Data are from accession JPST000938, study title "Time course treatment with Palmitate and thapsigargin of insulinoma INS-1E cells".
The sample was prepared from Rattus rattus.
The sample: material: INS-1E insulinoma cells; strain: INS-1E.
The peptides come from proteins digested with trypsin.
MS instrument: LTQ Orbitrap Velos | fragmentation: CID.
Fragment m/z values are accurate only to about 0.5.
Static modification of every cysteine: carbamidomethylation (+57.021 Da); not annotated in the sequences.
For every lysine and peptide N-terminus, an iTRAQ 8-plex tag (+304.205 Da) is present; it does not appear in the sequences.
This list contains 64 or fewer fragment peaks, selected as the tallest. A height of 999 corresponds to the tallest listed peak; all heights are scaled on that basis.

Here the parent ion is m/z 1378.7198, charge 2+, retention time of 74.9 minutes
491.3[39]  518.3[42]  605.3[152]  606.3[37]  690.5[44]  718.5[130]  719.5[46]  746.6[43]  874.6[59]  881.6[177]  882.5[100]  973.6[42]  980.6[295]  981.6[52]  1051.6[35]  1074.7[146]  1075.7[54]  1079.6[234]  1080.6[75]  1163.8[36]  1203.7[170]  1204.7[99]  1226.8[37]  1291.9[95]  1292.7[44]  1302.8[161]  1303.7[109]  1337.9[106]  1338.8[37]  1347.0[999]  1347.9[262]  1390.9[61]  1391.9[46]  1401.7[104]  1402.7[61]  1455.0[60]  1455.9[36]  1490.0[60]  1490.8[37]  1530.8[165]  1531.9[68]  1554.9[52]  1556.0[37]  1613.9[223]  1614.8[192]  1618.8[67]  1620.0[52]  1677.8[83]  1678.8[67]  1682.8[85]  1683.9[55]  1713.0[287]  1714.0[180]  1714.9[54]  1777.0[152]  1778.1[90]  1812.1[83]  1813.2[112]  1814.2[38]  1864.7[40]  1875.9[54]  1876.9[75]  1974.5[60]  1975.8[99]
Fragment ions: y4 = 518.3; y6 +EV = 746.6; y7 +Q = 874.6; y8 +V = 973.6; y9 +T = 1074.7; y10 +E = 1203.7; y11 +V = 1302.8; y12 +V = 1401.7; y13 +E = 1530.8; y14 +M[+15.9949] = 1677.8; y15 +V = 1777.0; b2 +GE = 491.3; b3 +N = 605.3; b4 +L = 718.5; b5 +Y = 881.6; b6 +V = 980.6; b7 +V = 1079.6; b8 +M[+15.9949] = 1226.8; b10 +EV = 1455.0; b12 +VE = 1682.8; b9-18 = 1337.9; a4 = 690.5; a7 = 1051.6; b3 M+1 = 606.3; b4 M+1 = 719.5; b5 M+1 = 882.5; b6 M+1 = 981.6; y9 M+1 = 1075.7; b7 M+1 = 1080.6; y10 M+1 = 1204.7; y11 M+1 = 1303.7; y12 M+1 = 1402.7; b10 M+1 = 1455.9; y13 M+1 = 1531.9; y14 M+1 = 1678.8; b12 M+1 = 1683.9; y15 M+1 = 1778.1
What it could be:
- GENLYVVM[+15.9949]EVVETVQEVTLER (confident)
Cleavages seen: 15 of 20
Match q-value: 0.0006
Protein match: Gasdermin A (Gsdma, D3ZA32)
Location: 148-168
Precursor neutral mass: 2755.425 Da